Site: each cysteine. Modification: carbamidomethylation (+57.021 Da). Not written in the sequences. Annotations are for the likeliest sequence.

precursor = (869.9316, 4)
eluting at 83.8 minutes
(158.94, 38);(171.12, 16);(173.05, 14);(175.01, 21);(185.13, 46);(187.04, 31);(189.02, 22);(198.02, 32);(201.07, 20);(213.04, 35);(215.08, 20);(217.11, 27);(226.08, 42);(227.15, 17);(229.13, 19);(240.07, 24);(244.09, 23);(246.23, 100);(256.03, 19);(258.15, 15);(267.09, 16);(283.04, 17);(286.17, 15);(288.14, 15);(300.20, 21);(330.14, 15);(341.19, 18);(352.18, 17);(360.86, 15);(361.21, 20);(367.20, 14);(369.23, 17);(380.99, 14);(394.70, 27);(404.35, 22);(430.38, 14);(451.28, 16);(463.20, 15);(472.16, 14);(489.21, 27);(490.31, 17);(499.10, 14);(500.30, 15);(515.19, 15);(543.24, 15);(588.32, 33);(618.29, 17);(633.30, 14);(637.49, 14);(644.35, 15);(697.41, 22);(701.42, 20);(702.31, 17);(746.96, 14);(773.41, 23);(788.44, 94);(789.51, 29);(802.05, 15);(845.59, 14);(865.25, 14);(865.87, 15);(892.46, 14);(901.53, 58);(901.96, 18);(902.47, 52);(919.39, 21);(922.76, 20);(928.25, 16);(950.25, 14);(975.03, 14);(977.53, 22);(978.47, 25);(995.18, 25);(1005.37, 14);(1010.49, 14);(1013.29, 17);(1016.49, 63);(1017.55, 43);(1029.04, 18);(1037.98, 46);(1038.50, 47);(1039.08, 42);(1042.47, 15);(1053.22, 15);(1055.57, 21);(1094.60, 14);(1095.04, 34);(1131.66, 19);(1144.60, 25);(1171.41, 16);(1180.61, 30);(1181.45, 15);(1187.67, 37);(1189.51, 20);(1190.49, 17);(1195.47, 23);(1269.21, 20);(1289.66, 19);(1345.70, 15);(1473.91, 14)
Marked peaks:
158.94,imm(W)
175.01,y1
189.02,a2
217.11,b2
229.13,y2-NH3
246.23,y2
286.17,a3
361.21,y3
394.70,y7(2+)
451.28,y8(2+)
489.21,y4
499.10,b5
588.32,y5
618.29,a6
701.42,y6
788.44,y7
789.51,y7+i
901.53,y8
922.76,y16(2+)
1016.49,y9
1017.55,y9+i
1095.04,y19(2+)
1187.67,y20(2+)
1269.21,y21(2+)
1289.66,b10
Best match: TDPQGFFFYWTDQNKETELLDLSLVKDAR
Estimated confidence: very strong, 99%
Backbone bonds with an ion: 15 of 28; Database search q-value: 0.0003; From protein: 1-phosphatidylinositol 4,5-bisphosphate phosphodiesterase beta-1 (PLCB1, Q9NQ66); Protein's organism: Homo sapiens; Order not shown by the fragments: T1-D2, P3-G5, T11-Q13, N14-L20

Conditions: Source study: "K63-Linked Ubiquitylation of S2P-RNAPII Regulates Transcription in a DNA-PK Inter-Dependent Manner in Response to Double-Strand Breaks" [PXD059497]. Organism of origin: Homo sapiens. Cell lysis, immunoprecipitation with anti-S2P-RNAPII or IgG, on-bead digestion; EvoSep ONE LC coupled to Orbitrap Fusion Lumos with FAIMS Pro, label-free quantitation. Recorded for this sample: strain: U2OS; material: cell lysate immunoprecipitate; treatment: neocarzinostatin; time: 2 h; antibody: S2P-RNAPII; extract: immunoprecipitation, on-bead digestion. Enzymatic digestion was performed using trypsin. The peptide ions were fragmented by HCD; the mass spectrometer was Orbitrap Fusion Lumos. Fragment m/z values are accurate only to about 0.5.